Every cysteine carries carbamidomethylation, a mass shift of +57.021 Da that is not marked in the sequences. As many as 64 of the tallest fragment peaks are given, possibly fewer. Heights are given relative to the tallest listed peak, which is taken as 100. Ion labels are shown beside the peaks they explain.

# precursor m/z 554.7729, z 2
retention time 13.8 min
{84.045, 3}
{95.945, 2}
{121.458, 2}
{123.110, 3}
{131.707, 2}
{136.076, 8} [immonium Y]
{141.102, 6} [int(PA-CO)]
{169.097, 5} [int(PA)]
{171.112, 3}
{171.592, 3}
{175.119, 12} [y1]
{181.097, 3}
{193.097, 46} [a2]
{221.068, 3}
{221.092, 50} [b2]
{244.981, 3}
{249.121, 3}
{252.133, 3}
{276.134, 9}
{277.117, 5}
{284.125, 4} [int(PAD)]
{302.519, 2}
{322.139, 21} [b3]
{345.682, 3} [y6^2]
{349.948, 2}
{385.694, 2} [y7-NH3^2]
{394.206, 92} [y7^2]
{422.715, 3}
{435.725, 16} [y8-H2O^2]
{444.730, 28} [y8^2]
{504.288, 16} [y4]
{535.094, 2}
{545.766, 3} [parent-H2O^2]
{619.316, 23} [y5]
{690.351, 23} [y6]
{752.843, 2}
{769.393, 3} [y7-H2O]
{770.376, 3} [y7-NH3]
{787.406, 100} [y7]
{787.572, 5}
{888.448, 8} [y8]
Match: GYTPADSNKR, near certain
Mass error: +0.3 ppm | Explained intensity: 88% | Backbone bonds with an ion: 6 of 9 | Protein match: DNA-directed RNA polymerase subunit alpha (rpoA, A0ABM5M3N7) | Position in protein: 147-156 | Neutral mass: 1107.531 Da

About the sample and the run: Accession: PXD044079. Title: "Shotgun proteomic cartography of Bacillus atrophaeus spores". The sample was taken from Bacillus atrophaeus ATCC 9372. The sample: strain: ATCC 9372; material: spores; extract: SDS-PAGE single band, trypsin digest. Proteolysis: trypsin. Instrument of acquisition: Q Exactive HF.